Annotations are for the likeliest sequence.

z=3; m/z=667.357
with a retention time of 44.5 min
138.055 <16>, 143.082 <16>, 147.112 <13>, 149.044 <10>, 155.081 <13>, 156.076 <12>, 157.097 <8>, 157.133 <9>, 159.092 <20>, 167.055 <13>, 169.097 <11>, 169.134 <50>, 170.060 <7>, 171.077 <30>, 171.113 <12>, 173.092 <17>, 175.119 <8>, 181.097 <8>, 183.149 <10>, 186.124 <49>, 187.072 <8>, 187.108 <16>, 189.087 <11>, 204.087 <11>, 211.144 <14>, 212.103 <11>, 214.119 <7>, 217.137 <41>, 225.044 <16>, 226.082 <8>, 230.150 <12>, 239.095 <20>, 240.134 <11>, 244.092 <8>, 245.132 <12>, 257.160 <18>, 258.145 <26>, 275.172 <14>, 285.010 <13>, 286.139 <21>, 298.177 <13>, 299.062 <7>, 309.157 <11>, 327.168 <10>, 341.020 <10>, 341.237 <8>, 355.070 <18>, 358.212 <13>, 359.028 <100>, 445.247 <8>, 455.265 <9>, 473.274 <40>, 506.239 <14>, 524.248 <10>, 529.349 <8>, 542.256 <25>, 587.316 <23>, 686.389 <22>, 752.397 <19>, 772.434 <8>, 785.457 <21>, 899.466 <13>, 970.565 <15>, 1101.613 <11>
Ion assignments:
147.112,y1 +K
275.172,y2 +Q
473.274,y4 +PT
587.316,y5 +N
686.389,y6 +V
785.457,y7 +V
970.565,y9 +GK
1101.613,y10 +M
226.082,b2 +[-17.0265]-QN
542.256,b5 +TKS
752.397,b7 +PL
899.466,b8 +F
257.160,y2-H2O
258.145,y2-NH3
358.212,y3-H2O
455.265,y4-H2O
524.248,b5-H2O
298.177,internal SPL
309.157,internal PTQ-H2O
327.168,internal PTQ
445.247,internal SPLF
Suggested sequence: [-17.0265]-QNTKSPLFMGKVVNPTQK 0.99
Mods: cyclisation to pyroglutamate on the N-terminus | Chemical formula: C89H146N24O26S | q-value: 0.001 | Source protein: Alpha-1-antitrypsin (SERPINA1, P01009) | Measured neutral mass: 1999.049 Da | Order not fixed by the main ion series: Q1-N2, T3-S5, P6-L7, G10-K11, P15-T16

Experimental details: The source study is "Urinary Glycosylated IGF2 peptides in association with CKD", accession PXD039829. Taxon: Homo sapiens. The sample: material: urine; method: CE-MS/MS, Orbitrap Velos, positive mode, HCD. Protease treatment was omitted before the peptides were measured.